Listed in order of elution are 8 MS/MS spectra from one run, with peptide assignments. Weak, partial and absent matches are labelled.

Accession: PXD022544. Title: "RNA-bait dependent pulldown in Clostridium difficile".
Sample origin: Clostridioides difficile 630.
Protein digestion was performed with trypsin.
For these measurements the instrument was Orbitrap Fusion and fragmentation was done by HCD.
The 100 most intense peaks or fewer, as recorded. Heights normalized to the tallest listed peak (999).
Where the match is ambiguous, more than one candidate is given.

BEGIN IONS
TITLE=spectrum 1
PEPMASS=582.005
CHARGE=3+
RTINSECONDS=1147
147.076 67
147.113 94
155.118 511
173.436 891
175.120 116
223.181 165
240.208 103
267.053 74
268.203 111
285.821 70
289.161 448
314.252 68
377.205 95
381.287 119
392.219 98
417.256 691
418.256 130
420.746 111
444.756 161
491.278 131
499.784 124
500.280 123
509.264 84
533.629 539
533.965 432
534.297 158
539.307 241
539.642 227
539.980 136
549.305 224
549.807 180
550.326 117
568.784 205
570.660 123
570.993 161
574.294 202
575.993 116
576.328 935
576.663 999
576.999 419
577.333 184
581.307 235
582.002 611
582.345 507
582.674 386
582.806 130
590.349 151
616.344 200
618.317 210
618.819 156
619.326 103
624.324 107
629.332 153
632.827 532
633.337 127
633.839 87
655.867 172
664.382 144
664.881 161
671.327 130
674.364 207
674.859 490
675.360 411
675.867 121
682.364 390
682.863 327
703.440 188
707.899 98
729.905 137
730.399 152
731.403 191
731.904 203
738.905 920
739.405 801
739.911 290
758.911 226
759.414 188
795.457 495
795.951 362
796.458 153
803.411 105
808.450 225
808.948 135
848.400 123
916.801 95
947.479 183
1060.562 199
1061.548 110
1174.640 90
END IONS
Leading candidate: [Delta:H(2)C(2)]-KLIVHENVRPDNRK
Certainty: probable, 85%
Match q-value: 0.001
Order not shown by the fragments: H5-E6, N7-R9, P10-D11, N12-R13
What each peak is: y(1) (147.113), y(3) (417.256), y(5) (629.332), y(8) 2+ (499.784), y(10) 2+ (632.827), y(11) 2+ (682.364), y(12) 2+ (738.905), y(13) 2+ (795.457), b(1) (155.118), b(2) (268.203), b(3) (381.287), b(11) 2+ (664.382), y(10)-NH3 2+ (624.324), y(12)-H2O 2+ (729.905), y(12)-NH3 2+ (730.399), b(11)-NH3 2+ (655.867), a(2) (240.208), parent-H2O 3+ (575.993), parent-NH3 3+ (576.328), parent 3+ (582.002), y(3) 13C (418.256), parent-NH3 3+ 13C (576.663), parent-NH3 3+ 13C2 (576.999), parent-NH3 3+ 13C3 (577.333), b(11) 2+ 13C (664.881), y(11) 2+ 13C (682.863), y(12) 2+ 13C (739.405), y(12) 2+ 13C2 (739.911)

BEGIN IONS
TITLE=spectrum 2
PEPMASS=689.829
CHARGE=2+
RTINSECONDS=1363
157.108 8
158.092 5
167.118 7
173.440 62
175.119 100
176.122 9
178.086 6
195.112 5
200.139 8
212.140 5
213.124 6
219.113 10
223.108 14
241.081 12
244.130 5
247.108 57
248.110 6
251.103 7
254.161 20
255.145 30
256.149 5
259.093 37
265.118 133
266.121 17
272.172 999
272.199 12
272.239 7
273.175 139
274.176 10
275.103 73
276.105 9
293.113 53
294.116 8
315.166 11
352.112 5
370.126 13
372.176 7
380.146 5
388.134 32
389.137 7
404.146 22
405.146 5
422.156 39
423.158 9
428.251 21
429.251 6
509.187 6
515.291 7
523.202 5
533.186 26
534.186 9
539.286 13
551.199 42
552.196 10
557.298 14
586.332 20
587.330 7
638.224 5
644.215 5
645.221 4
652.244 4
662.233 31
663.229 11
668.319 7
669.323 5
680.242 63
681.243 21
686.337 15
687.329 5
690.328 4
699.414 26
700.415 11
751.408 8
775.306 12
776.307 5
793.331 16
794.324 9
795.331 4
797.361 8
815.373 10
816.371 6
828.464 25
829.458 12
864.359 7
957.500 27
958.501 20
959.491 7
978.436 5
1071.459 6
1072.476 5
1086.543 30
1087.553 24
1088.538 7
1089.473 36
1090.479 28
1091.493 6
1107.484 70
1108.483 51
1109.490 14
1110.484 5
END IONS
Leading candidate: [Acetyl]-SYEEELAKDPR
Certainty: probable, 85%
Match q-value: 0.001
Order not shown by the fragments: S1-Y2, K8-D9
What each peak is: y(1) (175.119), y(2) (272.172), y(4) (515.291), y(5) (586.332), y(6) (699.414), y(7) (828.464), y(8) (957.500), y(9) (1086.543), b(2) (293.113), b(3) (422.156), b(4) (551.199), b(5) (680.242), b(6) (793.331), b(7) (864.359), b(9) (1107.484), y(1)-H2O (157.108), y(1)-NH3 (158.092), y(2)-H2O (254.161), y(2)-NH3 (255.145), b(2)-H2O (275.103), b(3)-H2O (404.146), b(4)-H2O (533.186), b(5)-H2O (662.233), b(9)-H2O (1089.473), a(2) (265.118), a(4) (523.202), a(5) (652.244), internal AK (200.139), internal EE-H2O (241.081), internal KD (244.130), internal EE (259.093), internal AKD (315.166), internal EEE-H2O (370.126), internal EEL (372.176), internal EEE (388.134), internal LAKD (428.251), y(1) 13C (176.122), y(2)-NH3 13C (256.149), a(2) 13C (266.121), y(2) 13C (273.175), y(2) 13C2 (274.176), b(2)-H2O 13C (276.105), b(2) 13C (294.116), internal EEE 13C (389.137), b(3)-H2O 13C (405.146), b(3) 13C (423.158), internal LAKD 13C (429.251), b(4)-H2O 13C (534.186), y(5) 13C (587.330), b(5) 13C (681.243), y(6) 13C (700.415), y(8) 13C (958.501), y(9) 13C (1087.553), b(9)-H2O 13C (1090.479), b(9) 13C (1108.483), b(9) 13C2 (1109.490), b(9) 13C3 (1110.484)

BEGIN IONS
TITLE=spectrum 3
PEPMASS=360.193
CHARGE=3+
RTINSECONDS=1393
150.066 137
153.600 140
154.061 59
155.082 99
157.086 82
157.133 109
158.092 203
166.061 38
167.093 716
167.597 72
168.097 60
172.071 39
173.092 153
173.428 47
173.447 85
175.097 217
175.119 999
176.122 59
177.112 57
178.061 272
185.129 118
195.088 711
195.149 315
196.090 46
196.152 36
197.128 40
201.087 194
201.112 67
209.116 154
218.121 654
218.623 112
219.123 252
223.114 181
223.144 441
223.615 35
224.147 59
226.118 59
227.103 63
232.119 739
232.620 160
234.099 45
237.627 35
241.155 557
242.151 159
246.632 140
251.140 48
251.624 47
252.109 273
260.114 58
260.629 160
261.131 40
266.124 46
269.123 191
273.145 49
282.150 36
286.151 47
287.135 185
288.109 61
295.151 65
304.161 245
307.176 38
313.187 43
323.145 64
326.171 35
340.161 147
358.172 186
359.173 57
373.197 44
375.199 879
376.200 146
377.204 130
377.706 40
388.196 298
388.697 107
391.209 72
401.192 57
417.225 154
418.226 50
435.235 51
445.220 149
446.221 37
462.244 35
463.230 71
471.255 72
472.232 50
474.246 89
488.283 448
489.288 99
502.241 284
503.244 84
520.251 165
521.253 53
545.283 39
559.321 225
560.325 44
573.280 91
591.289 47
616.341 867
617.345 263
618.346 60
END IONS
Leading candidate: [Delta:H(2)C(2)]-EIGHGALAER
Certainty: probable, 85%
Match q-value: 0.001
Order not shown by the fragments: E1-G3
What each peak is: y(1) (175.119), y(2) (304.161), y(3) (375.199), y(4) (488.283), y(5) (559.321), y(6) (616.341), b(3) (326.171), b(4) (463.230), b(4) 2+ (232.119), b(5) (520.251), b(5) 2+ (260.629), b(6) (591.289), y(1)-NH3 (158.092), y(2)-H2O (286.151), y(2)-NH3 (287.135), y(3)-NH3 (358.172), y(4)-NH3 (471.255), b(2)-H2O (251.140), b(4)-H2O (445.220), b(4)-H2O 2+ (223.114), b(5)-H2O (502.241), b(5)-H2O 2+ (251.624), b(6)-H2O (573.280), a(2) (241.155), a(4) (435.235), internal AL-CO (157.133), internal GH-CO (167.093), internal AE-CO (173.092), internal AL (185.129), internal GH (195.088), internal AE (201.087), internal GAL (242.151), internal GHG (252.109), internal HGA (266.124), internal GALA (313.187), internal GHGA (323.145), internal GH-CO 13C (168.097), y(1) 13C (176.122), internal GH 13C (196.090), b(4)-H2O 2+ 13C (223.615), b(4) 2+ 13C (232.620), b(5) 2+ 13C (261.131), y(3)-NH3 13C (359.173), y(3) 13C (376.200), b(4)-H2O 13C (446.221), y(4) 13C (489.288), b(5)-H2O 13C (503.244), b(5) 13C (521.253), y(5) 13C (560.325), y(6) 13C (617.345), y(6) 13C2 (618.346)

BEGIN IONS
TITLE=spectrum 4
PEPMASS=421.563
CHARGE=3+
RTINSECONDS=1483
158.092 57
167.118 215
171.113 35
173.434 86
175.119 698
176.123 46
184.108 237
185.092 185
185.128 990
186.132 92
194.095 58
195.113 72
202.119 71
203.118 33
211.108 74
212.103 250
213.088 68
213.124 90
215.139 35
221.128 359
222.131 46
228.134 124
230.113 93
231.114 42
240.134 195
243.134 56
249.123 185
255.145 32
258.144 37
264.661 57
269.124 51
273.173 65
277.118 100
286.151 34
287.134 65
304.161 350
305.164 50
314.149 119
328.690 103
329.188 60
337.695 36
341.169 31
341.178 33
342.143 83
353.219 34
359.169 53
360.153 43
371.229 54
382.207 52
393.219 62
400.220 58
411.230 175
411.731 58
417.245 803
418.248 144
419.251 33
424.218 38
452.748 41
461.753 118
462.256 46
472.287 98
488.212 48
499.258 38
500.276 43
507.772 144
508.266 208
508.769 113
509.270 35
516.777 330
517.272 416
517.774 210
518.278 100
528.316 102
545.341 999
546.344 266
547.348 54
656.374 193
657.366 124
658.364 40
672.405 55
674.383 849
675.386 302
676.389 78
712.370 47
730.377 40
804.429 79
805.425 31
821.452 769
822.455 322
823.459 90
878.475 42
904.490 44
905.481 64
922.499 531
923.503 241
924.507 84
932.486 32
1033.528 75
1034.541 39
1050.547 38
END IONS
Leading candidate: [Acetyl]-AVQTFEKLER
Certainty: probable, 90%
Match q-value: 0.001
Order not shown by the fragments: A1-V2
What each peak is: y(1) (175.119), y(2) (304.161), y(3) (417.245), y(4) (545.341), y(4) 2+ (273.173), y(5) (674.383), y(5) 2+ (337.695), y(6) (821.452), y(6) 2+ (411.230), y(7) (922.499), y(7) 2+ (461.753), b(2) (213.124), b(3) (341.178), y(1)-NH3 (158.092), y(2)-H2O (286.151), y(2)-NH3 (287.134), y(3)-NH3 (400.220), y(4)-NH3 (528.316), y(4)-NH3 2+ (264.661), y(5)-H2O (656.374), y(5)-H2O 2+ (328.690), y(6)-NH3 (804.429), y(7)-H2O (904.490), y(7)-H2O 2+ (452.748), y(8)-NH3 (1033.528), y(8)-H2O 2+ (516.777), y(8)-NH3 2+ (517.272), b(2)-H2O (195.113), b(4)-H2O (424.218), a(2) (185.128), internal QT-CO (202.119), internal QT-H2O (212.103), internal LE-CO (215.139), internal TF-CO (221.128), internal VQ (228.134), internal QT (230.113), internal TF-H2O (231.114), internal EK-H2O (240.134), internal LE (243.134), internal TF (249.123), internal EK (258.144), internal FE (277.118), internal EKL-H2O (353.219), internal EKL (371.229), y(1) 13C (176.123), a(2) 13C (186.132), internal TF-CO 13C (222.131), y(2) 13C (305.164), y(6) 2+ 13C (411.731), y(3) 13C (418.248), y(3) 13C2 (419.251), y(7) 2+ 13C (462.256), y(8)-NH3 2+ 13C (517.774), y(8)-NH3 2+ 13C2 (518.278), y(4) 13C (546.344), y(4) 13C2 (547.348), y(5) 13C (675.386), y(5) 13C2 (676.389), y(6) 13C (822.455), y(6) 13C2 (823.459), y(7) 13C (923.503), y(7) 13C2 (924.507), y(8)-NH3 13C (1034.541)

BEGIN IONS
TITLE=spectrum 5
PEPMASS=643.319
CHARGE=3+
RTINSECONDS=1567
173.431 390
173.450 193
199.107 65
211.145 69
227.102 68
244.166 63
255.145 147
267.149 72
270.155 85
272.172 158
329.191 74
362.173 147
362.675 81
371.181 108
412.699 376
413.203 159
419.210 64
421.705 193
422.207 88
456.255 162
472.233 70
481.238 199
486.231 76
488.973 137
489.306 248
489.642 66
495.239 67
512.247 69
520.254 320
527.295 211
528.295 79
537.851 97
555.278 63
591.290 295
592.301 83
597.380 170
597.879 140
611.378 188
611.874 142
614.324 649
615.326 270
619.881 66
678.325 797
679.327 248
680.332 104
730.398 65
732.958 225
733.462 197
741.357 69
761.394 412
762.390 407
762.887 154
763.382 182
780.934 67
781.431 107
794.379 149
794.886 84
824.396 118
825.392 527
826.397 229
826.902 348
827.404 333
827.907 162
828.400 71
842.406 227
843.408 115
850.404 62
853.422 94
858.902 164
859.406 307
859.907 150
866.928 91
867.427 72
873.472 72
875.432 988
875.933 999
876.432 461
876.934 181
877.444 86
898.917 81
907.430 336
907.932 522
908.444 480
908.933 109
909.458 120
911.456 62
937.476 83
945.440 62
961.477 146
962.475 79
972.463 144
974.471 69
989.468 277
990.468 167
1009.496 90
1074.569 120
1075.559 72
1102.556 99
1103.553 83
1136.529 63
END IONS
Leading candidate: IPEERQTTFFSATM[Oxidation]PR picked at isotope +1
Certainty: confident, 99%
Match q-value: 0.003
Order not shown by the fragments: E4-T8, P15-R16
What each peak is: y(2) (272.172), y(3) (419.210), y(4) (520.254), y(5) (591.290), y(6) (678.325), y(7) (825.392), y(8) (972.463), y(13) 2+ (794.379), y(14) 2+ (858.902), y(15) 2+ (907.430), b(2) (211.145), b(9) (1102.556), y(2)-NH3 (255.145), y(4)-CH4SO (456.255), y(5)-CH4SO (527.295), y(6)-CH4SO (614.324), y(7)-CH4SO (761.394), y(14)-CH4SO 2+ (826.902), y(14)-NH3 2+ (850.404), y(15)-CH4SO 2+ (875.432), y(15)-NH3 2+ (898.917), b(8)-H2O (937.476), internal PEER (512.247), internal PEERQT (741.357), y(5)-CH4SO 13C (528.295), y(6)-CH4SO 13C (615.326), y(6) 13C (679.327), y(6) 13C2 (680.332), y(13) 2+ 13C (794.886), y(7) 13C (826.397), y(14)-CH4SO 2+ 13C (827.404), y(14)-CH4SO 2+ 13C2 (827.907), y(14) 2+ 13C (859.406), y(14) 2+ 13C2 (859.907), y(15)-CH4SO 2+ 13C (875.933), y(15)-CH4SO 2+ 13C2 (876.432), y(15)-CH4SO 2+ 13C3 (876.934), y(15) 2+ 13C (907.932), b(9) 13C (1103.553)

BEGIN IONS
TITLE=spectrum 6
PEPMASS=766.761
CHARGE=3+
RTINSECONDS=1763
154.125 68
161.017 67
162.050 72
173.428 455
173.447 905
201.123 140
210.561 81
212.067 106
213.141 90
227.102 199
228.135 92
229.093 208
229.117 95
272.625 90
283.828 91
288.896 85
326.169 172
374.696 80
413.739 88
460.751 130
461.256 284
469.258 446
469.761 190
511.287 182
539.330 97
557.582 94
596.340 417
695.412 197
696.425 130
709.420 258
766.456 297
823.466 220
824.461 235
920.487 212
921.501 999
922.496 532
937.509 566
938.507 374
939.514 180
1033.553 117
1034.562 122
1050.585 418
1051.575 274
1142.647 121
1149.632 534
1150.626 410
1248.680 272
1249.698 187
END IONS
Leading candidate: [Delta:H(2)C(2)]-KAQELINNIVVEPEVGKTYK
Certainty: unlikely, 35%
What each peak is: y(6) (695.412), y(8) (921.501), y(8) 2+ (461.256), y(11) (1248.680), b(5) (596.340), b(6) (709.420), b(7) (823.466), b(8) (937.509), b(8) 2+ (469.258), b(9) (1050.585), b(8)-NH3 (920.487), b(8)-NH3 2+ (460.751), parent 2+ (1149.632), internal VE-CO (201.123), internal EP (227.102), internal IN (228.135), internal NN (229.093), internal VE (229.117), internal VEP (326.169), internal PEVGK (511.287), b(8) 2+ 13C (469.761), b(8) 13C (938.507), b(8) 13C2 (939.514)

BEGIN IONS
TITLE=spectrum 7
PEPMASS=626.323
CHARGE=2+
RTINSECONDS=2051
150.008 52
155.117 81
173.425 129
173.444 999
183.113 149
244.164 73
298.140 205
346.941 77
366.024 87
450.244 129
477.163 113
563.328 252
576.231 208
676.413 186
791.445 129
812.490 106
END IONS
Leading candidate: [Delta:H(2)C(2)]-VGDYDIIFAGR
Certainty: probable, 85%
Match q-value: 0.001
Order not shown by the fragments: V1-G2, F8-R11
What each peak is: y(4) (450.244), y(5) (563.328), y(6) (676.413), y(7) (791.445), b(2) (183.113), b(3) (298.140), b(5) (576.231), a(2) (155.117)

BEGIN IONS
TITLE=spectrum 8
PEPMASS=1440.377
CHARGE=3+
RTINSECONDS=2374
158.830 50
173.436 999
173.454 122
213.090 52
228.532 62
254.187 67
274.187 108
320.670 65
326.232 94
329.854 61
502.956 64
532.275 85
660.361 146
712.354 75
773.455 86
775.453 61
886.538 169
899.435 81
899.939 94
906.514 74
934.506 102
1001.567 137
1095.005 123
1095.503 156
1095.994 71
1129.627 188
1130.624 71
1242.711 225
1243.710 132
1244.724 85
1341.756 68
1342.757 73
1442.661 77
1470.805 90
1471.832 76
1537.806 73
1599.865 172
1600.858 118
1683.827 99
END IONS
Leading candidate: [Delta:H(2)C(2)]-VKEETLAHFEETLEDFEDFVGDIEEVLQDIIKEEVR
Certainty: possible, 40%
What each peak is: y(2) (274.187), y(4) (532.275), y(6) (773.455), y(7) (886.538), y(8) (1001.567), y(9) (1129.627), y(10) (1242.711), y(13) (1599.865), b(2) (254.187), b(8) (934.506), b(15) 2+ (899.435), b(18) 2+ (1095.005), a(8) (906.514), b(15) 2+ 13C (899.939), b(18) 2+ 13C (1095.503), y(9) 13C (1130.624), y(10) 13C (1243.710), y(10) 13C2 (1244.724), y(13) 13C (1600.858)